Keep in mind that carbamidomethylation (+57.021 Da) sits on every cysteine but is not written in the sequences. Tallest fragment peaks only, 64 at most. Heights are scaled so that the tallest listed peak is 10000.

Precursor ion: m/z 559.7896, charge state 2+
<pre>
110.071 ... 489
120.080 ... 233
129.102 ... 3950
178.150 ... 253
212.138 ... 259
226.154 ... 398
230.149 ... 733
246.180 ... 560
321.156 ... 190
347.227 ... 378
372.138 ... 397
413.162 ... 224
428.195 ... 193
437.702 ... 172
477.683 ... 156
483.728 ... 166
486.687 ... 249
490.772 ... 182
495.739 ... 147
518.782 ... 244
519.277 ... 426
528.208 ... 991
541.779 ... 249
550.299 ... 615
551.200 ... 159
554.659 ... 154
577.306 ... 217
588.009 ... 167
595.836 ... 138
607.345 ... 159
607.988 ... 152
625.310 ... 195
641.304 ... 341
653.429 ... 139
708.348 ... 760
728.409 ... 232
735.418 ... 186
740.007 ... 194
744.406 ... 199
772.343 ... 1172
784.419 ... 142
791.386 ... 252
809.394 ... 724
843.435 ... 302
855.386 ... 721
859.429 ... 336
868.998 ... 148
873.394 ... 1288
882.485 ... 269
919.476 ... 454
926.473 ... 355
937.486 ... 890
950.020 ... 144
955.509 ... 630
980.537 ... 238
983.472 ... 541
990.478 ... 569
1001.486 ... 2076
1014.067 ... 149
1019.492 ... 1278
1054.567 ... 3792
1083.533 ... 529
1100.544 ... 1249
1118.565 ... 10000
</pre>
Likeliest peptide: KMDHLM(ox)TKV
Conf.: leaning, 65%
Other possibilities: KM(ox)DHLMTKV - doubtful, 30%
Observed mass: 1117.565 Da
Marked peaks, taking the likeliest candidate: precursor 1118.565; b8 1001.486; b7 873.394; b6 772.343; b8-CH4SO 937.486; b6-CH4SO 708.348; b7-CH4SO 809.394; b7-H2O 855.386; y8 990.478; y2 246.180; b8-H2O 983.472; Imm-H 110.071; y3 347.227; y8-CH4SO 926.473; y7 859.429; y6 744.406; b5 625.310; b7-H2O 2+ 428.195; y5 607.345; y8 2+ 495.739

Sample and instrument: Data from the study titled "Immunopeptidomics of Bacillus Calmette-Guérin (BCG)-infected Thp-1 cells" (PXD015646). The sample: organism: Homo sapiens infected with Mycobacterium bovis BCG; strain: THP-1; material: macrophage-like cells (PMA-differentiated); treatment: infection with BCG-GFP; extract: HLA class I-bound peptides (W6/32 immunoprecipitation); fraction: pooled even HPLC fractions. The peptides under study were measured in the absence of a protease digestion step. Spectrometer: Orbitrap Fusion Lumos.